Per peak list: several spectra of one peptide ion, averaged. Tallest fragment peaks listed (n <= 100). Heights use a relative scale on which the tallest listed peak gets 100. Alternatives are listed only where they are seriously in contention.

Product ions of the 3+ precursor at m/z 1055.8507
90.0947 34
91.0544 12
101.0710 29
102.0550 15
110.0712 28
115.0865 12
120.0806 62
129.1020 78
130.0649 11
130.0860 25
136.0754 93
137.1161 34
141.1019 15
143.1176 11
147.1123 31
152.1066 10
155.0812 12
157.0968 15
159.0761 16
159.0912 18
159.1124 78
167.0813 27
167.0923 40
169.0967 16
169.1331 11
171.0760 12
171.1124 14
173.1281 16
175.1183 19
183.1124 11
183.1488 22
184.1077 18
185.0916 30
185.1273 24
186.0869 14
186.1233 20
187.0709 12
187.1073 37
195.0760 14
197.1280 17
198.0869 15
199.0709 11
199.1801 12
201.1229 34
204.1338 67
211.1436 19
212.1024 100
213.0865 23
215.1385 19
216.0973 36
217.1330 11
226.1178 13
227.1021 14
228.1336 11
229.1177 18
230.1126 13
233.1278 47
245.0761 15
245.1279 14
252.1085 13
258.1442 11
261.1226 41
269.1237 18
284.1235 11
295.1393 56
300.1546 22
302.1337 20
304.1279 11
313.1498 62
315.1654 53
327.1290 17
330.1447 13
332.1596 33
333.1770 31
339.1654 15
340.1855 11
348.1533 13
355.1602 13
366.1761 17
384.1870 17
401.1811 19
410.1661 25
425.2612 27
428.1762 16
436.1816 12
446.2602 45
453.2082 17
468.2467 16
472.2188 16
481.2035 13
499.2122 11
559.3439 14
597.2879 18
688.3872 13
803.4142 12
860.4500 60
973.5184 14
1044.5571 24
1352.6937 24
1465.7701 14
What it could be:
1. SVDPNTASPYASYLQYGH(+57.02)IAGIDEILEGK - high
Modifications: carbamidomethylation on H18
Elemental formula: C141H213N35O48
Explained intensity: 43%
Species: Escherichia coli
Assignments:
101.0710: immonium Q
102.0550: immonium E
110.0712: immonium H
129.1020: y1-18
130.0860: y1-17
136.0754: immonium Y
147.1123: y1
159.1124: a2
167.0923: y3(2+)
169.0967: b2-18
186.1233: y2-18
187.1073: b2
204.1338: y2
284.1235: b3-18
295.1393: internal-PNT-18
300.1546: internal-LEG
302.1337: b3
313.1498: internal-PNT
315.1654: y3-18
327.1290: internal-DPN
330.1447: internal-SPY-18
332.1596: internal-PYA
333.1770: y3
348.1533: internal-SPY
384.1870: internal-PNTA
428.1762: internal-DPNT
446.2602: y4
559.3439: y5
688.3872: y6
803.4142: y7
973.5184: y9
1044.5571: y10

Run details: The sample was taken from Escherichia coli. Precursor fragmentation: HCD.